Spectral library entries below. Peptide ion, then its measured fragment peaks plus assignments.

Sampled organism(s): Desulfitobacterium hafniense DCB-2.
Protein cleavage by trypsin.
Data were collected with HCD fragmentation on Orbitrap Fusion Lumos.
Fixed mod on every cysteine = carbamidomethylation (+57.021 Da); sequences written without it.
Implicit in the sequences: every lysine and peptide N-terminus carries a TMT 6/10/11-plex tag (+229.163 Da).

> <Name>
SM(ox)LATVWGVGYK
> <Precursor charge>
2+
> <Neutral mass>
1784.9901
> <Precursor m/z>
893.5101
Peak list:
100.209[5]
102.221[5]
103.780[5]
105.229[5]
115.320[4]
116.017[5]
138.238[8]
140.594[6]
156.904[7]
157.014[7]
161.381[7]
178.249[41]
178.255[87]
191.997[8]
214.384[8]
230.172[99] <whole tag>
253.068[7]
278.885[8]
289.210[17] <a1+>
296.458[8]
317.205[25] <b1+>
372.248[10]
376.279[39] <y1+>
400.243[18] <b2-CH4SO+>
493.645[9]
513.328[37] <b3-CH4SO+>
539.343[12] <y2+>
549.333[9] <a3+>
556.370[10]
584.365[38] <b4-CH4SO+>
596.365[65] <y3+>
649.368[8]
667.403[12]
674.485[10]
685.414[50] <b5-CH4SO+>
695.434[14] <y4+>
709.740[9]
749.412[15] <b5+>
752.456[44] <y5+>
766.469[11]
784.484[23] <b6-CH4SO+>
826.973[22]
839.997[9]
853.005[13]
862.012[100]
938.536[36] <y6+>
939.538[52]
971.565[15]
1027.583[14] <b8-CH4SO+>
1028.589[25]
1037.606[16] <y7+>
1038.609[23]
1127.654[11]
1139.655[22]
1209.693[9] <y9+>
1210.695[16]
1564.896[16]
1565.892[21]
1646.633[10]
Estimated probability: 0.99

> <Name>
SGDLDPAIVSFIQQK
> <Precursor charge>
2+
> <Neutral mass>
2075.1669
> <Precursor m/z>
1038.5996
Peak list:
120.082[2] <imm. F>
169.099[7] <int PA>
173.151[2]
175.158[2]
176.161[2]
186.154[2]
188.161[4]
230.172[42] <whole tag>
235.110[2] <int SF>
282.184[9] <int PAI>
284.126[3] <int DPA>
289.210[4] <a1+>
316.168[2]
317.205[7] <b1+>
353.258[2]
374.227[4] <b2+>
376.279[17] <y1+>
381.253[3] <int PAIV>
385.190[2]
391.254[2]
392.238[2]
397.212[3] <int LDPA>
407.715[2]
417.270[5]
468.286[2] <int PAIVS>
487.312[3] <y2-NH3+>
489.256[59] <b3+>
498.275[2]
504.339[16] <y2+>
574.345[3] <a4+>
597.345[2]
602.340[10] <b4+>
614.388[2] <y3-H2O+>
615.371[6] <y3-NH3+>
619.367[3]
632.399[18] <y3+>
645.383[6]
699.357[5] <b5-H2O+>
717.368[100] <b5+>
745.483[9] <y4+>
814.422[5] <b6+>
857.464[7] <a7+>
885.459[24] <b7+>
892.553[5] <y5+>
962.565[2] <y6-NH3+>
970.549[5] <a8+>
979.586[12] <y6+>
998.544[12] <b8+>
1078.655[7] <y7+>
1079.658[7] <y7+ isotope>
1097.613[5] <b9+>
1098.616[6] <b9+ isotope>
1166.635[3] <b10-H2O+>
1167.638[3] <b10-H2O+ isotope>
1184.646[3] <b10+>
1185.650[3] <b10+ isotope>
1191.740[2] <y8+>
1192.742[3]
1263.780[2]
1314.706[3]
1332.717[2]
1343.807[2]
1359.830[9] <y10+>
1360.833[17]
Estimated probability: 0.99

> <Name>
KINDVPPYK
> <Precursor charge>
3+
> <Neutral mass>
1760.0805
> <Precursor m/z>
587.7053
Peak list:
120.081[2]
136.076[3] <imm. Y>
173.150[4]
176.161[3]
178.252[6]
188.161[3]
230.171[36] <whole tag>
233.130[2]
247.198[2]
273.214[3]
280.222[5]
294.219[5] <b1++>
313.245[2]
318.702[10] <y3++>
336.764[4]
367.228[13] <y4++>
376.189[3]
376.278[24] <y1+>
388.279[3]
393.786[2]
407.784[5] <b3++>
416.273[3]
416.297[3]
429.305[15]
464.798[3]
465.298[100] <b4++>
471.316[2]
473.332[7]
482.276[2]
489.228[2]
500.835[5]
514.832[8] <b5++>
539.343[11] <y2+>
545.639[2]
560.440[3]
563.359[3] <b6++>
566.311[4]
575.322[3]
576.321[3]
613.355[4]
629.349[3]
634.380[2]
636.396[46] <y3+>
733.449[42] <y4+>
770.399[2]
771.400[2]
771.462[5]
771.901[3]
772.460[8]
774.469[6]
775.468[7]
801.991[3]
802.490[4]
802.992[5]
803.429[2]
803.492[6]
804.996[3]
814.561[2] <b3+>
832.517[5] <y5+>
871.529[2]
873.536[2]
929.587[33] <b4+>
1000.659[2] <a5+>
1028.656[7] <b5+>
Estimated probability: 0.99

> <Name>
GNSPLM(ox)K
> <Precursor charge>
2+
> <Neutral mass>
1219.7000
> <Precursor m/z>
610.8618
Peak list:
176.161[2]
178.253[3]
183.150[2]
186.154[1]
188.161[4]
211.145[2]
230.171[33] <whole tag>
259.198[3] <a1+>
260.206[3]
273.214[4]
287.193[8] <b1+>
288.238[1]
301.245[4]
330.236[8]
356.215[1]
373.242[10] <a2+>
376.278[12] <y1+>
401.237[13] <b2+>
418.264[2]
444.280[2]
459.316[13] <y2-CH4SO+>
460.275[21] <a3+>
470.260[3] <b3-H2O+>
488.270[21] <b3+>
493.316[1]
511.327[1]
512.325[2]
515.313[1]
521.827[4]
523.319[2] <y2+>
543.384[1]
543.823[7]
555.313[2]
557.328[3] <a4+>
569.856[2]
570.349[4]
572.400[3] <y3-CH4SO+>
578.862[100] <precursor-CH4SO++>
585.323[2] <b4+>
585.359[2]
587.375[3]
603.349[5]
628.365[2]
669.454[19] <y4-CH4SO+>
670.412[15] <a5+>
698.408[11] <b5+>
733.452[2] <y4+>
755.428[2]
756.486[5] <y5-CH4SO+>
781.445[5] <b6-CH4SO+>
798.472[2]
799.456[5]
842.461[6]
870.529[3] <y6-CH4SO+>
927.551[8]
981.567[4]
984.576[2]
998.590[25]
999.588[30]
1001.597[13]
1002.596[16]
1062.587[2]
1063.588[3]
1066.593[2]
Estimated probability: 0.99

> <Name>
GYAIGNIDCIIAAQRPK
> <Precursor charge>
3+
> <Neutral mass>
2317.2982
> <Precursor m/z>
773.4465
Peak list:
133.044[19] <imm. C(cam)>
136.076[20] <imm. Y>
172.073[12] <int GN>
178.254[26]
188.161[10]
200.140[8]
230.172[80] <whole tag>
240.136[8]
246.129[14] <int CI-CO>
259.198[12] <a1+>
274.123[8] <int CI>
276.066[9] <int DC>
285.158[10] <int IGN>
287.193[37] <b1+>
292.131[12]
298.141[8]
315.221[8] <y3++>
376.279[18] <y1+>
400.185[8] <int GNID>
422.263[36] <a2+>
450.258[52] <b2+>
459.769[11]
473.332[99] <y2+>
493.300[21] <a3+>
521.296[100] <b3+>
606.384[16] <a4+>
612.407[16] <y3-NH3+>
634.380[73] <b4+>
643.388[38] <y9++>
691.402[42] <b5+>
701.402[8]
740.466[9] <y4-NH3+>
757.492[13] <y4+>
768.103[10]
777.450[11] <a6+>
805.446[94] <b6+>
811.503[22] <y5-NH3+>
828.530[30] <y5+>
842.977[10] <y13++>
843.479[17] <y13++ isotope>
882.541[27] <y6-NH3+>
899.568[62] <y6+>
918.529[17] <b7+>
924.002[9]
935.541[10]
995.625[21] <y7-NH3+>
1012.652[61] <y7+>
1033.558[52] <b8+>
1072.088[8]
1080.599[18]
1081.100[41]
1081.600[64]
1102.579[19]
1125.738[19] <y8+>
1128.641[14]
1131.651[9]
1165.592[12] <a9+>
1193.589[38] <b9+>
1285.766[27] <y9+>
1306.674[11] <b10+>
1400.794[29] <y10+>
1527.819[8]
1684.944[17] <y13+>
1685.948[21] <y13+ isotope>
Estimated probability: 0.99

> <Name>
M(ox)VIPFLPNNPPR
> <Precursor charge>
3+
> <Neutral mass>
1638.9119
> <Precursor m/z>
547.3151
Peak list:
120.082[9] <imm. F>
133.087[9]
136.077[20]
155.083[11]
171.114[10]
175.120[12] <y1+>
178.253[48]
212.104[12]
212.141[9]
217.135[23]
230.172[94] <whole tag>
238.120[12]
245.130[10]
281.188[11]
287.194[10]
301.246[9]
326.148[9] <int PNN>
327.205[8]
329.241[10]
347.688[9] <y6++>
349.246[8]
352.201[18] <y3-NH3+>
369.227[17] <y3+>
372.284[15]
376.278[82]
377.208[23] <b1+>
386.299[9]
400.279[29]
412.279[14] <b2-CH4SO+>
414.294[14]
433.300[100]
447.277[11]
448.282[13] <a2+>
476.277[36] <b2+>
483.271[12] <y4+>
485.369[9]
489.363[65]
513.363[82]
519.321[15]
525.364[28] <b3-CH4SO+>
532.370[25]
584.401[73]
589.362[41] <b3+>
589.392[38]
597.315[18] <y5+>
600.336[15]
602.448[12]
626.448[19]
683.469[8]
690.439[20]
694.367[88] <y6+>
697.485[78]
700.423[13]
700.496[8]
741.491[11]
765.394[13]
769.485[26] <b5-CH4SO+>
787.493[12]
796.554[26]
833.486[29] <b5+>
844.513[13]
853.577[28]
936.595[14]
1051.576[13] <y9+>
Estimated probability: 0.99